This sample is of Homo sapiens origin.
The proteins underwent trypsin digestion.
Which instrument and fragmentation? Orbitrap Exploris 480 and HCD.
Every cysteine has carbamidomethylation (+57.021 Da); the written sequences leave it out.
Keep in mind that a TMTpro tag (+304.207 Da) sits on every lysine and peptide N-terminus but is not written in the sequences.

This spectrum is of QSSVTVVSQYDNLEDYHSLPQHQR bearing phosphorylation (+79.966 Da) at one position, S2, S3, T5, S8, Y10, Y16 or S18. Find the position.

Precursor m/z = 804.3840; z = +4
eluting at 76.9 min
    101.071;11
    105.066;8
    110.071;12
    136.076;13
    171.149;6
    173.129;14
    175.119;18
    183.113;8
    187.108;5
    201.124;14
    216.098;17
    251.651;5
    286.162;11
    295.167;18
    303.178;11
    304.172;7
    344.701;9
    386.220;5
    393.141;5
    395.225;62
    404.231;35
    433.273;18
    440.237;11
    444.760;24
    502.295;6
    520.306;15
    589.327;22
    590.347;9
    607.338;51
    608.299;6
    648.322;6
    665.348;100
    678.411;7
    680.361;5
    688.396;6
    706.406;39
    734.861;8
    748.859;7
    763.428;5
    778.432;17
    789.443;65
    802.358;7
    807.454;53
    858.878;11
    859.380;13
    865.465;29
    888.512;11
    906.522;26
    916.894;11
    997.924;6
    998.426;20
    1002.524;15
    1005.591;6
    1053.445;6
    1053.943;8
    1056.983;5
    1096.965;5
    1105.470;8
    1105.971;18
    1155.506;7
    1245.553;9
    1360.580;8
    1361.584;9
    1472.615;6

Fits Y16, not S18: y7 at 865.465 and y8 at 1002.524. The site that agrees with y13(2+) at 858.878, y9 at 1245.553 and y10 at 1360.580 is Y16 and not Y10. y13(2+) at 858.878, y9 at 1245.553 and y10 at 1360.580 can be explained by Y16 but not by S8. Site: Y16. Peptide: QSSVTVVSQYDNLEDY(+79.97)HSLPQHQR.

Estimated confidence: 99%
What each peak is:
m/z 665.348: y5
m/z 789.443: b5-18
m/z 807.454: b5
m/z 607.338: b3
m/z 706.406: b4
m/z 865.465: y7
m/z 906.522: b6
m/z 589.327: b3-18
m/z 1105.971: y17(2+) iso1
m/z 433.273: b1
m/z 175.119: y1
m/z 216.098: int(SQ)
m/z 778.432: y6
m/z 520.306: b2
m/z 1002.524: y8
m/z 173.129: int(VT-28)
m/z 201.124: int(VT)
m/z 859.380: y13(2+) iso1
m/z 136.076: immonium Y
m/z 110.071: immonium H
m/z 303.178: y2
m/z 888.512: b6-18
m/z 440.237: y3
m/z 858.878: y13(2+)
m/z 101.071: immonium Q
m/z 1245.553: y9
m/z 1361.584: y10 iso1
m/z 183.113: int(VT-18)
m/z 1105.470: y17(2+)
m/z 1360.580: y10
m/z 1053.943: y16-17(2+) iso1
m/z 678.411: a4
m/z 1005.591: b7
m/z 502.295: b2-18
m/z 648.322: y5-17
m/z 997.924: y15(2+)
m/z 688.396: b4-18
m/z 1053.445: y16-17(2+)
m/z 187.108: int(SV)
m/z 393.141: int(YDN)
m/z 1096.965: y17-17(2+)